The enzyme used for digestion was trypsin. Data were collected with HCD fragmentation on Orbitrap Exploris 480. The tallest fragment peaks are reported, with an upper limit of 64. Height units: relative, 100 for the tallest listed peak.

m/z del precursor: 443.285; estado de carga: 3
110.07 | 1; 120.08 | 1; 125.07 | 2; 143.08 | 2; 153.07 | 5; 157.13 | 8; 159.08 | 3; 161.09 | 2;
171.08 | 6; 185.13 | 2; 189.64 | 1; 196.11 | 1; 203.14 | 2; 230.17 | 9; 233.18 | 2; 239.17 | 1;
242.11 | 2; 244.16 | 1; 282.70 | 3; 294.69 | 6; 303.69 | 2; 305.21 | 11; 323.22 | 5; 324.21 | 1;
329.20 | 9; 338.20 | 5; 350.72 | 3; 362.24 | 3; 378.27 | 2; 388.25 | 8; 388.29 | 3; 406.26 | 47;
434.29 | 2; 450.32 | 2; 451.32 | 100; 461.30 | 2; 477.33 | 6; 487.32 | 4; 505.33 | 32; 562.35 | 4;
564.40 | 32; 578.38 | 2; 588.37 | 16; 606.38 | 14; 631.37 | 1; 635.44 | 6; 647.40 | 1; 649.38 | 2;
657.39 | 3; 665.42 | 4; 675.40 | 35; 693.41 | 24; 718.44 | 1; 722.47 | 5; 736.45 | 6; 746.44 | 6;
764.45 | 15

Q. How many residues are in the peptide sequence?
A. 7 residues in total.

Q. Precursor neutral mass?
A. 1326.833 Da. Working: subtract the proton mass 1.00728 from the m/z, then multiply by 3.

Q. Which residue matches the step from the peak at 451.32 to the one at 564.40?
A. Here the gap is 113.08, a match for leucine or isoleucine (L/I) with its residue mass of 113.08.

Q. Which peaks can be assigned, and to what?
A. y1 +K[+304.2071] = 451.32 | y2 +L = 564.40 | y2^2 = 282.70 | y3 +A = 635.44 | y4 +S = 722.47 | b1 +[+304.2071]-T = 406.26 | b2 +V = 505.33 | b3 +T = 606.38 | b4 +S = 693.41 | b5 +A = 764.45 | y1-17 = 434.29 | b2-18 = 487.32 | b3-18 = 588.37 | b4-18 = 675.40 | b5-18 = 746.44 | a1 = 378.27 | a2 = 477.33 | a3 = 578.38 | a4 = 665.42 | a5 = 736.45 | int AL-28 = 157.13 | int SA = 159.08 | int AL = 185.13 | cleaved tag = 305.21

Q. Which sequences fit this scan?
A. [+304.2071]-TVTSALK[+304.2071]
Reliability: 0.99

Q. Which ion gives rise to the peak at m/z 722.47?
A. The annotation at m/z 722.47 is y4, which stands for the last 4 residues (SALK), charge 1+.

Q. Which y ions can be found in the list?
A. y1, y2, y3 and y4.

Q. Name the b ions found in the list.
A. b1, b2, b3, b4 and b5.

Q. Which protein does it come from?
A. EH domain-containing protein 2 (EHD2, Q9NZN4), residues 20 to 26.